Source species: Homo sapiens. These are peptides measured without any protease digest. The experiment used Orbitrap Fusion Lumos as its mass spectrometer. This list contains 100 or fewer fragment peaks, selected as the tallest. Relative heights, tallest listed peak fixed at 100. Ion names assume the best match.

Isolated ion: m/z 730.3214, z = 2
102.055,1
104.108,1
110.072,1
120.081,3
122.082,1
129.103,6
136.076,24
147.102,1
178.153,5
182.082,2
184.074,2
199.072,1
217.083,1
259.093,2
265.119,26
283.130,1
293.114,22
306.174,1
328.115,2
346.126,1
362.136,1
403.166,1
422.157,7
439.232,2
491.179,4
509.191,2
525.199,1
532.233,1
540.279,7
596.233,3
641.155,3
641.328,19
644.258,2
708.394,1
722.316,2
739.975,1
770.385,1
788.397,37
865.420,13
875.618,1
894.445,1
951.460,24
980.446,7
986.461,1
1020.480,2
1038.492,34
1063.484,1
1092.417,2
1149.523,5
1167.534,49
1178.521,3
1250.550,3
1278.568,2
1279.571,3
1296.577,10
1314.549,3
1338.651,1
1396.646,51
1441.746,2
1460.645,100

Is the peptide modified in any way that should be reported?
The answer is no.

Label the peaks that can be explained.
182.08,y1 +Y
283.13,y2 +T
439.23,y3 +R
540.28,y4 +T
641.33,y5 +T
788.40,y6 +F
951.46,y7 +Y
1038.49,y8 +S
1167.53,y9 +E
1296.58,y10 +E
293.11,b2 +YE
422.16,b3 +E
509.19,b4 +S
1278.57,b10
770.39,y6-H2O
1020.48,y8-H2O
1149.52,y9-H2O
491.18,b4-H2O
265.12,a2
199.07,int ES-H2O
217.08,int ES
259.09,int EE
328.12,int EES-H2O
346.13,int EES
102.06,imm. E
120.08,imm. F
136.08,imm. Y

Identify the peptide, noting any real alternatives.
YEESYFTTRTY [99%]

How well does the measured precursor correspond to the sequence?
The m/z calculates to 730.3224, so the error is -1.4 ppm.

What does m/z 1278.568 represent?
The ion at m/z 1278.568 is b10, corresponding to the first 10 residues (YEESYFTTRT), charge 1+.